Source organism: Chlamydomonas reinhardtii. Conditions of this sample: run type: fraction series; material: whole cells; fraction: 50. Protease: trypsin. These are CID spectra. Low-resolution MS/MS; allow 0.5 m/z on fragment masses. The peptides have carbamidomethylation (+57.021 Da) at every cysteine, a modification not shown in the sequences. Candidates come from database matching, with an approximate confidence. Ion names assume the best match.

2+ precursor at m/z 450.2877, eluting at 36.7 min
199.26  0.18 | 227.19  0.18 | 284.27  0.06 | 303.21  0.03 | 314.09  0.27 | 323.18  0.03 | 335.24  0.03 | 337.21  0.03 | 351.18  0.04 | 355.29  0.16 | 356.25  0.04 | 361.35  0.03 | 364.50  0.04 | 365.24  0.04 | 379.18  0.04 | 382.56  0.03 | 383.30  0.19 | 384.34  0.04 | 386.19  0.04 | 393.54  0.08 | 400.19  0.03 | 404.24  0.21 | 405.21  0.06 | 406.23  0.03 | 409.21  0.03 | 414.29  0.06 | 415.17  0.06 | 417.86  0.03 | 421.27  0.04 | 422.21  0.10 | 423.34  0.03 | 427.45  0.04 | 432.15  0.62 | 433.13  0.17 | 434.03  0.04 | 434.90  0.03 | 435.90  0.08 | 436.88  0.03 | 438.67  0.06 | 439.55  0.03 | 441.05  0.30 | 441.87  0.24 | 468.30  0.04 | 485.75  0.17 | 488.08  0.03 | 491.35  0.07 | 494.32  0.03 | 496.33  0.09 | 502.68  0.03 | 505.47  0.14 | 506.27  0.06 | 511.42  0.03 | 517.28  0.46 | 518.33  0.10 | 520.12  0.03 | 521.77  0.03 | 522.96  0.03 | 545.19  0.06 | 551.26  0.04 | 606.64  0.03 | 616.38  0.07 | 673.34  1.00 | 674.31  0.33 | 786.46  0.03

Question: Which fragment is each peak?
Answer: a2 199.26 | b2 227.19 | b3 284.27 | y2 303.21 | a4 355.29 | b4-18 365.24 | b4 383.30 | b4 13C 384.34 | y3-18 386.19 | y3 404.24 | y3 13C 405.21 | prec-18(2+) 441.05 | b5 496.33 | y4 517.28 | y4 13C 518.33 | y5 616.38 | y6 673.34 | y6 13C 674.31 | y7 786.46

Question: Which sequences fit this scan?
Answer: LLGVLTQR
Chance of being right: 0.99

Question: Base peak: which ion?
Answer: The peak at m/z 673.34 is y6: the last 6 residues (GVLTQR), charge 1+.

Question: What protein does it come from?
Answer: DNA damage-binding protein 1 (CHLRE_10g432000v5, A0A2K3D9X5), residues 828 to 835.